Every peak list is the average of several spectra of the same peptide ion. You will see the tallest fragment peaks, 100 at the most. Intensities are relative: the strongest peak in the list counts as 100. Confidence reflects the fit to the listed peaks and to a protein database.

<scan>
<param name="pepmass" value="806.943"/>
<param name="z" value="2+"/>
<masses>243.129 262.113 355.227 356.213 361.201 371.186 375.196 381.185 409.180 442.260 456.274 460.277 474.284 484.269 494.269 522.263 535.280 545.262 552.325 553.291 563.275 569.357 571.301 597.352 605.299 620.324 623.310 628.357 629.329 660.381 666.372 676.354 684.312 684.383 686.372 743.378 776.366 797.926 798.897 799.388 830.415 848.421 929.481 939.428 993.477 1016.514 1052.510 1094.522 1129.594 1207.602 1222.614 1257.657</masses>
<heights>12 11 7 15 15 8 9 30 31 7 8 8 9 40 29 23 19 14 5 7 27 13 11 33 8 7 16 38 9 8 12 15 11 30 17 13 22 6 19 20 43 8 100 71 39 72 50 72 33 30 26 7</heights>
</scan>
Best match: LELQLSPGDSVIDVK (almost certain)
Modified residues: none
Elemental formula: C71H121N17O25
Monoisotopic mass: 1611.8720 Da
Share of listed intensity explained: 38%
Backbone bonds with an ion: 8 of 14
Annotation: {"929.48": "y(9)", "1016.51": "y(10)", "484.27": "b(4)", "1129.59": "y(11)", "597.35": "b(5)", "684.38": "b(6)", "361.20": "y(3)", "356.21": "b(3)", "569.36": "a(5)", "666.37": "b(6)-H2O", "243.13": "b(2)", "629.33": "y(12)++", "474.28": "y(4)", "371.19": "int. ELQ", "660.38": "y(6)", "456.27": "y(4)-H2O", "620.32": "y(12)-H2O++", "442.26": "int. LQLS", "355.23": "int. LQL", "1257.66": "y(12)", "797.93": "prec-H2O++"}

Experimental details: Sample origin: Zea mays. Dissociation method: CID.